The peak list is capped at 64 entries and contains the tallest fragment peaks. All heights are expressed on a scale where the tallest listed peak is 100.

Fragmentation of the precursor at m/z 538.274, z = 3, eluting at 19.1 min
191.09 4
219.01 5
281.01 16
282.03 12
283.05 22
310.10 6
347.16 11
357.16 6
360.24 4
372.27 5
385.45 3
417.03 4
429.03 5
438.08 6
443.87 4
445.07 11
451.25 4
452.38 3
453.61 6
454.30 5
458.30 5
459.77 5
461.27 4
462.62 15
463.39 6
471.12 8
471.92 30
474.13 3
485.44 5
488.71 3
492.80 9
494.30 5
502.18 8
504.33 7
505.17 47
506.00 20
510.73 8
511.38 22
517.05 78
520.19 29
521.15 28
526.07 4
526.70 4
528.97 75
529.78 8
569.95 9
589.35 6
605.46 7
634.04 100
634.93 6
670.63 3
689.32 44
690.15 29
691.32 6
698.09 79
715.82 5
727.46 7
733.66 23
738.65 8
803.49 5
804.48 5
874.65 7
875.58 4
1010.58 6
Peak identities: {"372.27": "y4+", "485.44": "y5+ +L", "727.46": "y8+ +GGQ", "429.03": "y9++ +E", "1010.58": "y11+ +PG", "569.95": "y12++ +K", "605.46": "y13++ +A", "634.04": "y14++ +G", "698.09": "y15++ +Q", "733.66": "y16++ +A", "219.01": "b2+ +M[Oxidation]A", "347.16": "b3+ +Q", "443.87": "b9++", "191.09": "a2+"}
Putative peptide: M[Oxidation]AQGAKPGEGGQLPGAK
Conf.: 99%
Formula: C67H113N21O23S
Share of listed intensity explained: 29%
Bonds covered: 10 of 16

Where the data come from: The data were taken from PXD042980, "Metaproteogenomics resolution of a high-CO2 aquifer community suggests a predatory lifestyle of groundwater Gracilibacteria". Sample conditions: organism: groundwater microbial community; material: filtered groundwater biomass; setting: high-CO2 cold-water geyser groundwater; extract: SDS protein extract, in-gel tryptic digest. The protease used was trypsin. Precursors were fragmented using CID; instrument: LTQ Orbitrap Elite. Fragment tolerance: 0.5 m/z.